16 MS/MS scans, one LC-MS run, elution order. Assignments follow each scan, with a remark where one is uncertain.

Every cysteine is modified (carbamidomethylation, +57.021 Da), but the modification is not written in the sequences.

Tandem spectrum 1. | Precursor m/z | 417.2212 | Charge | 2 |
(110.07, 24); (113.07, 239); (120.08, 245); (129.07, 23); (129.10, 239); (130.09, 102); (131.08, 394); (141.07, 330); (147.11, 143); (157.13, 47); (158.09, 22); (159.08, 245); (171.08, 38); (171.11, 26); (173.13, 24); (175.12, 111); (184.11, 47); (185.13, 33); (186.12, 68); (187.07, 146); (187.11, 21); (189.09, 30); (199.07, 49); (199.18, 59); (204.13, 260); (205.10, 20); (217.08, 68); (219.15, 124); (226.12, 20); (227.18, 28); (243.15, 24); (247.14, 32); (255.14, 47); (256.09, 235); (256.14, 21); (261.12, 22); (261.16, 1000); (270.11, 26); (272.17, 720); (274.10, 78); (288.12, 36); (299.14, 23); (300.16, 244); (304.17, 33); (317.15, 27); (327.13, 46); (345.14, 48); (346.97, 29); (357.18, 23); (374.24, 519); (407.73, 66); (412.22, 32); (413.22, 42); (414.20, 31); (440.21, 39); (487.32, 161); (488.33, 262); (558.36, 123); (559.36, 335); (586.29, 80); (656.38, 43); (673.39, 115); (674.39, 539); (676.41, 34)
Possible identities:
1. VFGAADPR at M+1 [fairly confident]
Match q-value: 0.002
Protein's organism: Mycobacterium tuberculosis
Residues the ladder does not order: V1-F2, A4-D6
Annotated peaks: 120.08 = imm. F, 158.09 = y1-NH3, 175.12 = y1, 219.15 = a2, 247.14 = b2, 255.14 = y2-NH3, 272.17 = y2, 304.17 = b3, 586.29 = y6

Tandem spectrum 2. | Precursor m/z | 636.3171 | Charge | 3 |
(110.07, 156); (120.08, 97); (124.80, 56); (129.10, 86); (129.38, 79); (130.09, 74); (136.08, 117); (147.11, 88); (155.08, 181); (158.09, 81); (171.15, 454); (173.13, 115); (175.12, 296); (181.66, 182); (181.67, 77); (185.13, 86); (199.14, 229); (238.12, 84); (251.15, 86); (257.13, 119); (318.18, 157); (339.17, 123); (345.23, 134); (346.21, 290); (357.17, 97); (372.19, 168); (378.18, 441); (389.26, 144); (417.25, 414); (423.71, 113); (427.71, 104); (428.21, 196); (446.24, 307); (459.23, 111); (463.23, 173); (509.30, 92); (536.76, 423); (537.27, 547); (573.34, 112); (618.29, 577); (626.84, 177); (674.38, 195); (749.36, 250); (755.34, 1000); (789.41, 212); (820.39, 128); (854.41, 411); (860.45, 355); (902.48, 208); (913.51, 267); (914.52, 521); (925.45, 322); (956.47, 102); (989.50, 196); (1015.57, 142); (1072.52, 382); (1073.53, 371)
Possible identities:
1. YRADKDPAEADTIDAVR at M+1 [confident]
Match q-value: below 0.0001
Protein's organism: Mycobacterium tuberculosis
Residues the ladder does not order: Y1-D6, I13-D14, A15-V16
Annotated peaks: 136.08 = imm. Y, 158.09 = y1-NH3, 175.12 = y1, 345.23 = y3, 423.71 = b7++, 459.23 = b8++, 573.34 = y5, 674.38 = y6, 749.36 = b6, 789.41 = y7, 860.45 = y8, 989.50 = y9

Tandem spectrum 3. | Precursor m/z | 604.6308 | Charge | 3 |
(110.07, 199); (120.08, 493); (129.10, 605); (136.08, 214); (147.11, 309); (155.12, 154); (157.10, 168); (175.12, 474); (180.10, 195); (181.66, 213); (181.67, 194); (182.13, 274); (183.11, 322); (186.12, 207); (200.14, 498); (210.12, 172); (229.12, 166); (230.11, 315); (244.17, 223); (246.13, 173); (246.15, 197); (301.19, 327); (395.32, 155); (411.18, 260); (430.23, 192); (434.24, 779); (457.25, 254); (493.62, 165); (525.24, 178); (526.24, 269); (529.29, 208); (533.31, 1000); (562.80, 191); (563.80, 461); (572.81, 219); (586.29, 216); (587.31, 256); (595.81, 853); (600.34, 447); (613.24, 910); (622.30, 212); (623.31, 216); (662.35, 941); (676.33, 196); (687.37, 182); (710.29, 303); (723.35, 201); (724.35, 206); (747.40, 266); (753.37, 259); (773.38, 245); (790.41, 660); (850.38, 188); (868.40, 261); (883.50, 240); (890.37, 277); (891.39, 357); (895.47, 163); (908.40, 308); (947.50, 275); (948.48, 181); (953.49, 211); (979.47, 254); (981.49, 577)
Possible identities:
1. CLHSDPPTLQEVSTAR at M+1 [confident]
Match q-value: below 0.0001
Protein's organism: Mycobacterium tuberculosis
Residues the ladder does not order: C1-H3, S4-D5, P7-L9, S13-T14
Annotated peaks: 110.07 = imm. H, 175.12 = y1, 246.13 = a2, 246.15 = y2, 411.18 = b3, 434.24 = y4, 533.31 = y5, 613.24 = b5, 662.35 = y6, 710.29 = b6, 773.38 = y7-NH3, 790.41 = y7

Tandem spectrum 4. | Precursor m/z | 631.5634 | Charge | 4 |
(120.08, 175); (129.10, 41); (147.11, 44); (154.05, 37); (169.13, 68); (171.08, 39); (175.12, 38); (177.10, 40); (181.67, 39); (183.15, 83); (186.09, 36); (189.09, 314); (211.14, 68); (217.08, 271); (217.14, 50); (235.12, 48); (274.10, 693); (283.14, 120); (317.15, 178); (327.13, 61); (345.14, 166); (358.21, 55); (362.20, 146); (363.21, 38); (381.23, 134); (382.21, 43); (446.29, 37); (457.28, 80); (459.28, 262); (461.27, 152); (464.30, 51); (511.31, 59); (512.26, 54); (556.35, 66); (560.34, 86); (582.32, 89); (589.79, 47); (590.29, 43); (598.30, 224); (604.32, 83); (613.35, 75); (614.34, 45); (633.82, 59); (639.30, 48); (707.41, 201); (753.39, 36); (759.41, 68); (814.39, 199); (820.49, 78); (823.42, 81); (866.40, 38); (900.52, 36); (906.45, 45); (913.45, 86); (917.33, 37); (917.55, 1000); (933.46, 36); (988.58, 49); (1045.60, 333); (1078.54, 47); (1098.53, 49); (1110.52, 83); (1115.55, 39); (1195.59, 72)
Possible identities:
1. LMAGHELATEGFAPGQVGSSAMPHK [fairly confident]
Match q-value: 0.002
Protein's organism: Mycobacterium tuberculosis
Residues the ladder does not order: L1-E6, L7-A8, T9-G11, G15-Q16, G18-A21, P23-H24
Annotated peaks: 120.08 = imm. F, 129.10 = y1-H2O, 147.11 = y1, 217.14 = a2, 283.14 = int PGQ, 363.21 = y3-H2O, 381.23 = y3, 382.21 = int PGQV, 512.26 = y4, 598.30 = y12++, 633.82 = y13++, 639.30 = b6, 814.39 = y8, 823.42 = b8, 906.45 = b9-H2O, 913.45 = y9, 1098.53 = y11, 1110.52 = b11, 1195.59 = y12

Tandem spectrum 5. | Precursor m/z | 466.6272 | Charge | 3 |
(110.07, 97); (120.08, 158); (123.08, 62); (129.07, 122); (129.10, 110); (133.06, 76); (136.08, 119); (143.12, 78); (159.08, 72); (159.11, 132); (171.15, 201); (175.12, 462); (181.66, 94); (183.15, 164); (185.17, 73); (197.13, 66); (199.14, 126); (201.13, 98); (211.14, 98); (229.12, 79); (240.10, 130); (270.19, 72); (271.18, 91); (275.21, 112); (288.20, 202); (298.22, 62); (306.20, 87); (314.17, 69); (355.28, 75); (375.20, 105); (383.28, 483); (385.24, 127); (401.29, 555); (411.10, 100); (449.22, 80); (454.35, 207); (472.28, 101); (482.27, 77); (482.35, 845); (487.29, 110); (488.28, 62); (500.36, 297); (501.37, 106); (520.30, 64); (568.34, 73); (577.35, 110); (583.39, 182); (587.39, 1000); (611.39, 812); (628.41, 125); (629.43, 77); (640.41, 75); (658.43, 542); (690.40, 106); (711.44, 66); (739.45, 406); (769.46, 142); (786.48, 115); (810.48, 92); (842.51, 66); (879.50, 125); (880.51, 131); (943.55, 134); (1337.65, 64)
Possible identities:
1. RLLVEQASVILR at M+1 [confident]
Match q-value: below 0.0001
Protein's organism: Mycobacterium tuberculosis
Residues the ladder does not order: R1-L2
Annotated peaks: 159.08 = int AS, 175.12 = y1, 201.13 = int VE-CO, 229.12 = int VE, 270.19 = b2, 271.18 = y2-NH3, 288.20 = y2, 306.20 = b5++, 355.28 = a3, 383.28 = b3, 401.29 = y3, 454.35 = a4, 482.35 = b4, 500.36 = y4, 583.39 = a5, 587.39 = y5, 611.39 = b5, 640.41 = y6-H2O, 658.43 = y6, 739.45 = b6, 769.46 = y7-NH3, 786.48 = y7, 810.48 = b7

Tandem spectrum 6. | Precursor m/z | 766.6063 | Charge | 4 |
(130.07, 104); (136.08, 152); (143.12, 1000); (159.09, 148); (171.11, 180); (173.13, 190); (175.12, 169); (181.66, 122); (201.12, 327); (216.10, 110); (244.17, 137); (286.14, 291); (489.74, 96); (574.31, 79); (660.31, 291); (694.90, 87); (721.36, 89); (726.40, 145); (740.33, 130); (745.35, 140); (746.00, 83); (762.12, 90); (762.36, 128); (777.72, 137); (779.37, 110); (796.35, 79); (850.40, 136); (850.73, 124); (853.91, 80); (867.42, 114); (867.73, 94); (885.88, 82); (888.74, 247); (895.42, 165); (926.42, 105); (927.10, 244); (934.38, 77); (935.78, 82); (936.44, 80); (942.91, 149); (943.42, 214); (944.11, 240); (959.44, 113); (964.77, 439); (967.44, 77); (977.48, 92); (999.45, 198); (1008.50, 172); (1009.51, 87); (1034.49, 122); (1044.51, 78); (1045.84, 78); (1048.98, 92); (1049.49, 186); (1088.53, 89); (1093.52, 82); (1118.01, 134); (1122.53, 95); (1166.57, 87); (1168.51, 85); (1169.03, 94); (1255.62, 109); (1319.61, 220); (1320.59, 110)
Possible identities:
1. GIDIDDVTHVINYQCPEDEKM(ox)YVHR at M+1 [confident]
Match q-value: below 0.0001
Protein's organism: Mycobacterium tuberculosis
Residues the ladder does not order: G1-I2, D6-T8, Y13-Q14, P16-E17, E19-K20, Y22-H24
Annotated peaks: 136.08 = imm. Y, 143.12 = a2, 171.11 = b2, 173.13 = int VT-CO, 175.12 = y1, 201.12 = int VT, 286.14 = b3, 489.74 = y7++, 574.31 = y4, 660.31 = y10++, 721.36 = y5, 740.33 = y11++, 745.35 = y17+++, 850.40 = y20+++, 885.88 = y13++, 888.74 = y21+++, 926.42 = y22+++, 942.91 = y14++, 964.77 = y23+++, 999.45 = y15++, 1048.98 = y16++, 1049.49 = y16++ isotope, 1093.52 = y8, 1255.62 = y10-CH4SO, 1319.61 = y10

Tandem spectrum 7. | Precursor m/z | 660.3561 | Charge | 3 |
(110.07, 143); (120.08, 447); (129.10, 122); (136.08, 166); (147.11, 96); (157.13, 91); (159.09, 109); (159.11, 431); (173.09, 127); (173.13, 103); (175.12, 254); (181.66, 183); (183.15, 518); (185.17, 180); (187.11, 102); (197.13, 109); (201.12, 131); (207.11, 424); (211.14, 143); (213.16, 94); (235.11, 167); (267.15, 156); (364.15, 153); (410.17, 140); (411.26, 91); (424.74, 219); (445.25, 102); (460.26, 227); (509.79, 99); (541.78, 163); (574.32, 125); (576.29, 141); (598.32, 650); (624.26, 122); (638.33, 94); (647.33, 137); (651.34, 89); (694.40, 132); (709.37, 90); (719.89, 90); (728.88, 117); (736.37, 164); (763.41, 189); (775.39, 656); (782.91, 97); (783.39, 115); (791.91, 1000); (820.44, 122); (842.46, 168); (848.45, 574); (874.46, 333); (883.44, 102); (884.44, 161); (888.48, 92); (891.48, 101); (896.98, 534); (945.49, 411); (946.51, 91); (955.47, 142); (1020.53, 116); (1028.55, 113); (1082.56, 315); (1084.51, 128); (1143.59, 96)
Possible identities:
1. SVPIGTQTLHAVGAAMAAQR [confident]
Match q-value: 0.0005
Protein's organism: Mycobacterium tuberculosis
Residues the ladder does not order: T6-T8, G13-A14, A17-Q19
Annotated peaks: 110.07 = imm. H, 159.11 = a2, 175.12 = y1, 183.15 = int PI-CO, 187.11 = b2, 197.13 = int VP, 211.14 = int PI, 445.25 = y4, 541.78 = y11++, 576.29 = y5, 598.32 = y12++, 647.33 = y6, 763.41 = y15++, 775.39 = y8, 782.91 = y16-H2O++, 783.39 = y16-NH3++, 791.91 = y16++, 848.45 = y17++, 874.46 = y9, 896.98 = y18++, 945.49 = y10, 946.51 = y19++, 1082.56 = y11

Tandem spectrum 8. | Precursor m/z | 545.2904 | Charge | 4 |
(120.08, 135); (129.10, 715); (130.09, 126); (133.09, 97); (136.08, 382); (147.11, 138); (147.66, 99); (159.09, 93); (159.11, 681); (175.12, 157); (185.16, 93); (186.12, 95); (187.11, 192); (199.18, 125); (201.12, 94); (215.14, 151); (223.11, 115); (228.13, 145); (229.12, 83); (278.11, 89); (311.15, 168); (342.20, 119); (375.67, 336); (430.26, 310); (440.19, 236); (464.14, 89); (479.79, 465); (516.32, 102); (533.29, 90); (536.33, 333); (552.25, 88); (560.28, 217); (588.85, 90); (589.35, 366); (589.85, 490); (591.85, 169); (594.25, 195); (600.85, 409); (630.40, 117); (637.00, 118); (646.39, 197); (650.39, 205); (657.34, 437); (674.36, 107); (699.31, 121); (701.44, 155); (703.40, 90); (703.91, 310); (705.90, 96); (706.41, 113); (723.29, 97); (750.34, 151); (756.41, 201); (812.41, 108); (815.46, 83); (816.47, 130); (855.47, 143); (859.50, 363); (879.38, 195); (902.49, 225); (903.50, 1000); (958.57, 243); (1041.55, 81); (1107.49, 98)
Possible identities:
1. GVINVNEEVEIVGIRPSTTK + an aluminium ion in place of three protons (+23.958 Da) (site open) [tentative]
Annotated peaks: 129.10 = a2, 130.09 = y1-NH3, 147.11 = y1, 342.20 = int VEI, 430.26 = y8++, 479.79 = y9++, 533.29 = y5, 536.33 = y10++, 591.85 = y11-H2O++, 600.85 = y11++, 637.00 = y17+++, 650.39 = y12++, 705.90 = y13-H2O++, 750.34 = b7, 859.50 = y8, 879.38 = b8, 958.57 = y9, 1107.49 = b10

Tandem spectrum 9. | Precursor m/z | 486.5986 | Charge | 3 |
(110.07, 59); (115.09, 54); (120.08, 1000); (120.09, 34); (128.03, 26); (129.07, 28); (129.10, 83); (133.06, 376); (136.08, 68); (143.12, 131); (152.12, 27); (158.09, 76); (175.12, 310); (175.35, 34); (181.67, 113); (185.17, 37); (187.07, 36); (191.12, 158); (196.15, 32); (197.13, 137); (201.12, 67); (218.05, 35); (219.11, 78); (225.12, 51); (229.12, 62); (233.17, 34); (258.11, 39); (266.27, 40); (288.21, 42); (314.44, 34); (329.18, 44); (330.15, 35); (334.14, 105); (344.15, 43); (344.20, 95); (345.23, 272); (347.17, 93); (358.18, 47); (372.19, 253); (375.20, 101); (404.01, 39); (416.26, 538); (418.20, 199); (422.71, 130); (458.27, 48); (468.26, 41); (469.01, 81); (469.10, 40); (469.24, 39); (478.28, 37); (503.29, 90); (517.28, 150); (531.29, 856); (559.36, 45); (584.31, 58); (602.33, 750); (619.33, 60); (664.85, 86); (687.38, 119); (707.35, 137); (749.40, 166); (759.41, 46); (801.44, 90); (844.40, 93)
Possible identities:
1. AANALTDLGLVAGDR at M+1 [leaning]
Annotated peaks: 115.09 = a2, 158.09 = y1-NH3, 175.12 = y1, 330.15 = y3-NH3, 344.20 = y7++, 347.17 = y3, 418.20 = y4, 517.28 = y5, 687.38 = y7

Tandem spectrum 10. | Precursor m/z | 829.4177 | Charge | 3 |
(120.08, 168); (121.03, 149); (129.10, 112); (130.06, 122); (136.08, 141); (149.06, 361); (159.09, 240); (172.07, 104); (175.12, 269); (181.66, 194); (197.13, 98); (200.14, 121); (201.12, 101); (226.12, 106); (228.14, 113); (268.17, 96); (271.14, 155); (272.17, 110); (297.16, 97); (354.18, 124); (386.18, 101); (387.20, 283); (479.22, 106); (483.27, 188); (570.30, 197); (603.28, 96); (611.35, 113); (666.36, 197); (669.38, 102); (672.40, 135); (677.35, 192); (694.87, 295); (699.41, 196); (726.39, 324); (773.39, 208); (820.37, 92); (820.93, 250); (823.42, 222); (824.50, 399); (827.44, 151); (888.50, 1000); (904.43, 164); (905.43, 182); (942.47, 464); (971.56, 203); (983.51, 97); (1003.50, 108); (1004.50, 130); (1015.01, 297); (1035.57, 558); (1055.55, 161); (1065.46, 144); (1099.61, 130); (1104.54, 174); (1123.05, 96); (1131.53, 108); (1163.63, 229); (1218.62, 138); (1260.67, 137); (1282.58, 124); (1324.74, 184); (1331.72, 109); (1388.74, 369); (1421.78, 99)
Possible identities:
1. AWQYSTGN(deam)GVPVAVIDTGVSPNPR [fairly confident]
Protein's organism: Mycobacterium tuberculosis
Residues the ladder does not order: A1-Q3, Y4-V10, V12-V14, P21-N22
Annotated peaks: 136.08 = imm. Y, 159.09 = imm. W, 175.12 = y1, 268.17 = int PVA, 272.17 = y2, 386.18 = b3, 483.27 = y4, 570.30 = y5, 669.38 = y6, 726.39 = y7, 823.42 = p-H2O+++, 827.44 = y8, 942.47 = y9, 1055.55 = y10, 1065.46 = b10, 1324.74 = y13, 1421.78 = y14

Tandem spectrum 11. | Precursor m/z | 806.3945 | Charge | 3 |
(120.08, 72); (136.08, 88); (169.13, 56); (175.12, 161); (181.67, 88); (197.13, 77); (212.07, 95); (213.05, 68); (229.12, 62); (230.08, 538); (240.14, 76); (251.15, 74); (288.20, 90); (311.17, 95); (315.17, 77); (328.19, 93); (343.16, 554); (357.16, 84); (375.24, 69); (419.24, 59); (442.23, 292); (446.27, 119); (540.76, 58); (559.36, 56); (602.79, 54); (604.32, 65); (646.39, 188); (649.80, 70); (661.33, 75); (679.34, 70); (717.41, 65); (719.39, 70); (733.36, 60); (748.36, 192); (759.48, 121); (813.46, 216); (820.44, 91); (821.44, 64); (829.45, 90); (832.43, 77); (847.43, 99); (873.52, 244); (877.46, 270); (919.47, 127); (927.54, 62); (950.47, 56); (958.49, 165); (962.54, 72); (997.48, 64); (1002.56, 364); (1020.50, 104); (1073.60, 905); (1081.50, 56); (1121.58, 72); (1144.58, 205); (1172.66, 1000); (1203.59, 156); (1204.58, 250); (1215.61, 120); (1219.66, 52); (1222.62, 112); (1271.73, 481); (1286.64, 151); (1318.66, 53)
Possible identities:
1. APHLPFDATMTDELGTNAM(ox)VIR at M+1 [fairly confident]
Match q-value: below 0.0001
Protein's organism: Mycobacterium tuberculosis
Residues the ladder does not order: A1-L4, P5-T9, T11-L14, N17-V20
Annotated peaks: 120.08 = imm. F, 175.12 = y1, 288.20 = y2, 419.24 = b4, 719.39 = y6, 813.46 = y8-CH4SO, 820.44 = y7, 877.46 = y8, 950.47 = b9, 1081.50 = b10

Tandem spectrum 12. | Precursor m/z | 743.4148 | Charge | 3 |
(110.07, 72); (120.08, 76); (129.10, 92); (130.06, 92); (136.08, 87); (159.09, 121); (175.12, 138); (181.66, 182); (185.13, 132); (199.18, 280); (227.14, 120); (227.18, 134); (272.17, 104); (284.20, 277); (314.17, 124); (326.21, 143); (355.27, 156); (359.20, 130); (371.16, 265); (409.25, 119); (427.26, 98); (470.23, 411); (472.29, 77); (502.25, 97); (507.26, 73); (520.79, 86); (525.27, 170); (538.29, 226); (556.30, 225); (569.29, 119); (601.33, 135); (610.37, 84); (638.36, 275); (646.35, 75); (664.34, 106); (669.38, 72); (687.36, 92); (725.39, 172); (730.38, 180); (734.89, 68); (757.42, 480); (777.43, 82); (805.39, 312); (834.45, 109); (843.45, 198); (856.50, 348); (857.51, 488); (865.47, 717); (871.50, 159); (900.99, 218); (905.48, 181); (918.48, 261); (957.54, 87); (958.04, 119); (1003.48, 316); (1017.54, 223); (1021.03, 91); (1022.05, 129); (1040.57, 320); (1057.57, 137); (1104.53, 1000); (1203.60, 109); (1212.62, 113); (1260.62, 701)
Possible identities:
1. IAELAPLQRPILCTEYLAR at M+1 [fairly confident]
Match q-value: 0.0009
Protein's organism: Mycobacterium tuberculosis
Residues the ladder does not order: P6-A18
Annotated peaks: 136.08 = imm. Y, 175.12 = y1, 185.13 = b2, 314.17 = b3, 409.25 = b4-H2O, 427.26 = b4, 687.36 = y11-H2O++, 865.47 = y14++, 900.99 = y15++, 957.54 = y16++, 958.04 = y16++ isotope, 1022.05 = y17++, 1057.57 = y18++

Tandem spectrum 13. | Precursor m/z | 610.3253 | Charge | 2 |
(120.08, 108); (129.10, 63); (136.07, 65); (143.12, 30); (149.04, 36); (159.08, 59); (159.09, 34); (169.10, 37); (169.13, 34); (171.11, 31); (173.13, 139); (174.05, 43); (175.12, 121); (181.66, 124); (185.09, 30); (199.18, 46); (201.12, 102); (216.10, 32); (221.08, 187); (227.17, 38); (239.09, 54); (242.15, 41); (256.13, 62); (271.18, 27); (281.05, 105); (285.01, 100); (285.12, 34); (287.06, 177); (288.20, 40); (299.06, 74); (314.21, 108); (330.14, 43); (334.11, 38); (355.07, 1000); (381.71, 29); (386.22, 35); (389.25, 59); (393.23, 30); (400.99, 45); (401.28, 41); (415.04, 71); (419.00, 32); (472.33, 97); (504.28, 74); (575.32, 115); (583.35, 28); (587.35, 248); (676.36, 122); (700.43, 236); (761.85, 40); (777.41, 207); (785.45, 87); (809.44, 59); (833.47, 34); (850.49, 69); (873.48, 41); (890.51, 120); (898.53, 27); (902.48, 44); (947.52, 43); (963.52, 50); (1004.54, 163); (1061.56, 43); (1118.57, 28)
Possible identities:
1. TGGNW(kyn)LDALLR [fairly confident]
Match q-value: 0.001
Protein's organism: Mycobacterium tuberculosis
Residues the ladder does not order: T1-G2
Annotated peaks: 159.08 = b2, 159.09 = imm. W, 175.12 = y1, 216.10 = b3, 271.18 = y2-NH3, 288.20 = y2, 330.14 = b4, 401.28 = y3, 472.33 = y4, 587.35 = y5, 700.43 = y6, 873.48 = y7-NH3, 890.51 = y7, 1004.54 = y8, 1061.56 = y9

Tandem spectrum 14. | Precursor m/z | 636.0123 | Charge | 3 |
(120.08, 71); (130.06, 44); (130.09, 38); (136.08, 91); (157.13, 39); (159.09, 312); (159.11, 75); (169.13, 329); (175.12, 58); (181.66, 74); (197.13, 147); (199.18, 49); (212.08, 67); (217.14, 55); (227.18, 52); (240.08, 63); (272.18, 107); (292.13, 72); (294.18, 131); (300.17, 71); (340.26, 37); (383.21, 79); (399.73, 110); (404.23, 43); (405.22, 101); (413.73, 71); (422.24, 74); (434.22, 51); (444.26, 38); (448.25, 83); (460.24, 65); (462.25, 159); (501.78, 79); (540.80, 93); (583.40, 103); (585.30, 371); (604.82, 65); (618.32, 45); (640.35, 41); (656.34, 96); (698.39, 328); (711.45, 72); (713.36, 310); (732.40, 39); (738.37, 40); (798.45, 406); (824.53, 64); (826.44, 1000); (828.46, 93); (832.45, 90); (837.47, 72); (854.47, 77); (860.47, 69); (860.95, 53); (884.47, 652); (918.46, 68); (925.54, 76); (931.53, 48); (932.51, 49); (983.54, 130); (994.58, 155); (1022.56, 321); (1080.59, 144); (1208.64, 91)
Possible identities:
1. SVTRPDGLPVWIYQFK [confident]
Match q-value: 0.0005
Protein's organism: Mycobacterium tuberculosis
Residues the ladder does not order: S1-V2, T3-R4, P5-D6, F15-K16
Annotated peaks: 120.08 = imm. F, 130.09 = y1-NH3, 136.08 = imm. Y, 159.09 = imm. W, 159.11 = a2, 169.13 = int PV-CO, 197.13 = int PV, 272.18 = int WI-CO, 292.13 = int YQ, 294.18 = y2, 300.17 = int WI, 383.21 = int PVW, 404.23 = y3-H2O, 405.22 = y3-NH3, 413.73 = b8++, 422.24 = y3, 434.22 = y6-NH3++, 444.26 = b4, 462.25 = b9++, 540.80 = y8++, 585.30 = y4, 604.82 = b11++, 656.34 = b6, 698.39 = y5, 713.36 = b7, 798.45 = a8, 826.44 = b8, 860.47 = y14++, 884.47 = y6, 983.54 = y7, 1022.56 = b10, 1080.59 = y8, 1208.64 = b11

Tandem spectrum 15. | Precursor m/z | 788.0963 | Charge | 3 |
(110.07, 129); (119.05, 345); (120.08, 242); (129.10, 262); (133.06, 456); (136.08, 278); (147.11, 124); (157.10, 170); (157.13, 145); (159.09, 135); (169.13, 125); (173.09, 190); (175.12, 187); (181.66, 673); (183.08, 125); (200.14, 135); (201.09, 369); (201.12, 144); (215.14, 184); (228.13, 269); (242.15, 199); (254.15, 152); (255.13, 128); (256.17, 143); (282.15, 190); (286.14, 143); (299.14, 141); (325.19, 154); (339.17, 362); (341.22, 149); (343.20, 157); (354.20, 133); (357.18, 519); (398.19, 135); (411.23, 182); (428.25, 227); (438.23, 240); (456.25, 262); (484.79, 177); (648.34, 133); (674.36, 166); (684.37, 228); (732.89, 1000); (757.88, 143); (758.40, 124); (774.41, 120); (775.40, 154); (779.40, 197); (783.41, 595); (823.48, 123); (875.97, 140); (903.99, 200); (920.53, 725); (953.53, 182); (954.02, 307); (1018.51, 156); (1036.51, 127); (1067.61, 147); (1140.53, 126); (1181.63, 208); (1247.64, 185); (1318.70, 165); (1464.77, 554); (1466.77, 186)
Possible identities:
1. EAVGVVGAITPWNFPHQINLAK at M+1 [confident]
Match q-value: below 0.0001
Protein's organism: Mycobacterium tuberculosis
Residues the ladder does not order: E1-A2, V3-G4, G7-I9, H16-A21
Annotated peaks: 110.07 = imm. H, 120.08 = imm. F, 129.10 = y1-H2O, 147.11 = y1, 157.10 = int VG, 159.09 = imm. W, 173.09 = a2, 183.08 = b2-H2O, 200.14 = y2-H2O, 201.09 = b2, 201.12 = y2-NH3, 215.14 = int IT, 228.13 = int IN, 242.15 = int QI, 256.17 = int VGV, 282.15 = b3-H2O, 339.17 = b4-H2O, 341.22 = int INL, 343.20 = int GAIT, 357.18 = b4, 428.25 = y4-NH3, 438.23 = b5-H2O, 456.25 = b5, 684.37 = y11++, 732.89 = y12++, 774.41 = y13-H2O++, 783.41 = y13++, 823.48 = y7, 903.99 = y16++, 920.53 = y8, 953.53 = y17++, 1067.61 = y9, 1181.63 = y10, 1464.77 = y12

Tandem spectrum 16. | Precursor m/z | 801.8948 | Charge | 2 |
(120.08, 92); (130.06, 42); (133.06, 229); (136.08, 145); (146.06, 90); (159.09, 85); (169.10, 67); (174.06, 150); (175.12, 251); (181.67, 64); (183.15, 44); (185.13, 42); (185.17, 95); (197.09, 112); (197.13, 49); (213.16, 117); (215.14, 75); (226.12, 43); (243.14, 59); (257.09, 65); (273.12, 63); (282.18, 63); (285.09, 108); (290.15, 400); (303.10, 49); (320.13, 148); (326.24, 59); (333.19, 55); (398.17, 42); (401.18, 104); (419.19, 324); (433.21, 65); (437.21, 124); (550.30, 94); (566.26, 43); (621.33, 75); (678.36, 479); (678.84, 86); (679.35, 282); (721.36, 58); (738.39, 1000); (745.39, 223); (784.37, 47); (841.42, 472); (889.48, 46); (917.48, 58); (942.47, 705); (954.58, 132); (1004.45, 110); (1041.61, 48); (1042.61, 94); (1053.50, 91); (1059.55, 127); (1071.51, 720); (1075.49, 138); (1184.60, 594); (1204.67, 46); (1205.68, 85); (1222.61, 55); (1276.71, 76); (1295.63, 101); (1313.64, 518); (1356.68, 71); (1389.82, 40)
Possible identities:
1. VW(kyn)ELETYGALFDR [fairly confident]
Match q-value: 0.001
Protein's organism: Mycobacterium tuberculosis
Residues the ladder does not order: V1-W2
Annotated peaks: 120.08 = imm. F, 136.08 = imm. Y, 159.09 = imm. W, 175.12 = y1, 185.13 = int AL, 215.14 = int EL-CO, 243.14 = int EL, 290.15 = b2, 320.13 = int W(kyn)E, 401.18 = b3-H2O, 419.19 = b3, 433.21 = int W(kyn)EL, 437.21 = y3, 550.30 = y4, 621.33 = y5, 678.36 = y6, 841.42 = y7, 942.47 = y8, 1071.51 = y9, 1184.60 = y10, 1295.63 = b11-H2O, 1313.64 = b11

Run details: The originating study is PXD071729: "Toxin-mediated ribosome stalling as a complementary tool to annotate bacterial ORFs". Organism of origin: Mycobacterium tuberculosis H37Rv. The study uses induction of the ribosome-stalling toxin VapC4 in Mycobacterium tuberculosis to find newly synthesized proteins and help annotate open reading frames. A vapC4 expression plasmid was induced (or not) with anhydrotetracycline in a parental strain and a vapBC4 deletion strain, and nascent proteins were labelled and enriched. The protein sample was treated with trypsin for digestion. Run on Orbitrap Eclipse.